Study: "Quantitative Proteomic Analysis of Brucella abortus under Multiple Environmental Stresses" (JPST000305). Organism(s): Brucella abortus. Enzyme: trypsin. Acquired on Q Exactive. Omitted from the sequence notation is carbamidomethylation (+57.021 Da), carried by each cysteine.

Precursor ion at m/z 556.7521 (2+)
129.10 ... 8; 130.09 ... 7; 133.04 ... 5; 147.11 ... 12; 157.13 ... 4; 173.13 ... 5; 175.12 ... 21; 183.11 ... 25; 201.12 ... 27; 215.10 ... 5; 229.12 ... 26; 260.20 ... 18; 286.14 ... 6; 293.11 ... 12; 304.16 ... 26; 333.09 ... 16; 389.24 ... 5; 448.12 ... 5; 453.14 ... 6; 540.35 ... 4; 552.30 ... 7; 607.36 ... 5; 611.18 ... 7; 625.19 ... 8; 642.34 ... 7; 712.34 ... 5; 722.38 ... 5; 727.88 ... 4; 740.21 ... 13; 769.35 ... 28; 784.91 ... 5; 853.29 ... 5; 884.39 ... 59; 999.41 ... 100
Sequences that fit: {"IDDGCYEIK": "very high"}
PTMs: only the fixed ones; Molecular formula: C47H73N11O18S; Mass error: +3.7 ppm; Bond coverage: 8 of 8; Organism: Brucella abortus; Precursor neutral mass: 1111.490 Da
Fragment matches:
129.10 ... 8 "y1-18"; 130.09 ... 7 "y1-17"; 133.04 ... 5 "imm C(cam)"; 147.11 ... 12 "y1"; 157.13 ... 4 "none"; 173.13 ... 5 "none"; 175.12 ... 21 "none"; 183.11 ... 25 "none"; 201.12 ... 27 "a2"; 215.10 ... 5 "none"; 229.12 ... 26 "b2"; 260.20 ... 18 "y2"; 286.14 ... 6 "none"; 293.11 ... 12 "YE internal"; 304.16 ... 26 "none"; 333.09 ... 16 "DGC internal"; 389.24 ... 5 "y3"; 448.12 ... 5 "DDGC internal"; 453.14 ... 6 "CYE internal"; 540.35 ... 4 "none"; 552.30 ... 7 "y4"; 607.36 ... 5 "none"; 611.18 ... 7 "none"; 625.19 ... 8 "none"; 642.34 ... 7 "none"; 712.34 ... 5 "y5"; 722.38 ... 5 "none"; 727.88 ... 4 "none"; 740.21 ... 13 "none"; 769.35 ... 28 "y6"; 784.91 ... 5 "none"; 853.29 ... 5 "none"; 884.39 ... 59 "y7"; 999.41 ... 100 "y8"